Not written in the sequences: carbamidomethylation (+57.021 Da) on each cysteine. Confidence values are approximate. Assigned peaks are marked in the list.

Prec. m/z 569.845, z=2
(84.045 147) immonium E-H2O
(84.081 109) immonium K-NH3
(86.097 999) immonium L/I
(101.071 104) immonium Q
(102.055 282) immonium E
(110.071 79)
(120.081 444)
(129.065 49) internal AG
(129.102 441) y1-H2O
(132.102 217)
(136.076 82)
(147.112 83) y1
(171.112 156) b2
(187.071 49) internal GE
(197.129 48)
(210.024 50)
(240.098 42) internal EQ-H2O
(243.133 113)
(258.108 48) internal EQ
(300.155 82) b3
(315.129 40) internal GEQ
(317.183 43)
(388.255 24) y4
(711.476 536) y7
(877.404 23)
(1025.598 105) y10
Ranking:
* LGEQPLLAGLK	0.99
Elemental formula: C52H91N13O15; Matched intensity: 75%; Bonds covered: 6 of 10; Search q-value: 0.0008; Protein match: Aminodeoxychorismate lyase (pabC, Q88LL3); Protein positions: 130-140; Protein's organism: Pseudomonas putida; Precursor neutral mass: 1137.675 Da; Stretches of unproven order: P5-L7, A8-L10

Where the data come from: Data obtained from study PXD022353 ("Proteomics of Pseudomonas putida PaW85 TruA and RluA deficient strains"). Organism: Pseudomonas putida KT2440. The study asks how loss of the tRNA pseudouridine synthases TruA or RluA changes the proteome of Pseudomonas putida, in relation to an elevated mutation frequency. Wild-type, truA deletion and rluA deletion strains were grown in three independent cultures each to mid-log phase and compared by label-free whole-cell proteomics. The sample: strain: PaW85 (KT2440 isogenic); material: whole cells; genotype: rluA deletion; medium: M9 glucose + casamino acids; time: mid-log phase. Digestion enzyme: trypsin. The data come from LTQ Orbitrap XL.